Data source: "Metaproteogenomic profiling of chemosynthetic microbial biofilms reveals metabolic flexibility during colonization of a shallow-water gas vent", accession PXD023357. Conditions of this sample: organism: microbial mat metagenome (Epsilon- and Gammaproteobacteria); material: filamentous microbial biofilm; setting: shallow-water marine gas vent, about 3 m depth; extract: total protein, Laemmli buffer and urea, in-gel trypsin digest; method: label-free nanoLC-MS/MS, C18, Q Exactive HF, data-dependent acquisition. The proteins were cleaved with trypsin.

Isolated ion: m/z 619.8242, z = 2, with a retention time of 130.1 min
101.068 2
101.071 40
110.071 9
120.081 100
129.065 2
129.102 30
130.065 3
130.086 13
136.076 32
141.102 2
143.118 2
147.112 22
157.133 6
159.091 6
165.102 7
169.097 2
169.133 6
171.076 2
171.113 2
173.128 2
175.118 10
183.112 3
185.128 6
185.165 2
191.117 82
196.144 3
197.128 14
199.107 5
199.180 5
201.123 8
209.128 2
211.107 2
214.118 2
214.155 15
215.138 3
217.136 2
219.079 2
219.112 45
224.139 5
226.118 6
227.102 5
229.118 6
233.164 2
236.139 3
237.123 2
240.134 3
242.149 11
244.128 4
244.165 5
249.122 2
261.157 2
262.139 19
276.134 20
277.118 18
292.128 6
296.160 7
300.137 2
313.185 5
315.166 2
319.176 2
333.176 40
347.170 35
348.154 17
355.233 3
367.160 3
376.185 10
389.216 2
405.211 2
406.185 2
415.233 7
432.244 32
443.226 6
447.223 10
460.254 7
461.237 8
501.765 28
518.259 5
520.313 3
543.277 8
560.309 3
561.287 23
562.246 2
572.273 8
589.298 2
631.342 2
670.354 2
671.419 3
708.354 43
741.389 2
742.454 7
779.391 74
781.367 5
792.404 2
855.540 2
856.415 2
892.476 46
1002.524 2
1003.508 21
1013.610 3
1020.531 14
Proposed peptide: AFQLAFEVADK
Probability: 75%
Alternative assignments: AFQIAFEVADK 25%
Leucine and isoleucine cannot be told apart here.
Measured neutral mass: 1237.634 Da
Fragment ions for the leading candidate:
101.071,Q immonium
120.081,F immonium
129.102,y1-18
130.086,y1-17
143.118,int(VA-28)
147.112,y1
157.133,int(LA-28)
171.113,int(VA)
185.128,int(LA)
191.117,a2
201.123,int(EV-28)
211.107,int(EV-18)
214.155,int(QL-28)
219.112,b2
229.118,int(EV)
242.149,int(QL)
244.128,y2-18
249.122,int(FE-28)
262.139,y2
276.134,int(FQ)
277.118,int(FE)
313.185,int(QLA)
315.166,y3-18
319.176,a3
333.176,y3
347.170,b3
348.154,int(AFE)
376.185,int(FEV)
389.216,int(FQL)
432.244,y4
443.226,b4-17
447.223,int(AFEV)
460.254,b4
461.237,int(LAFE)
501.765,y9-18(2+)
543.277,y5-18
561.287,y5
708.354,y6
779.391,y7
892.476,y8
1002.524,y9-18
1003.508,y9-17
1020.531,y9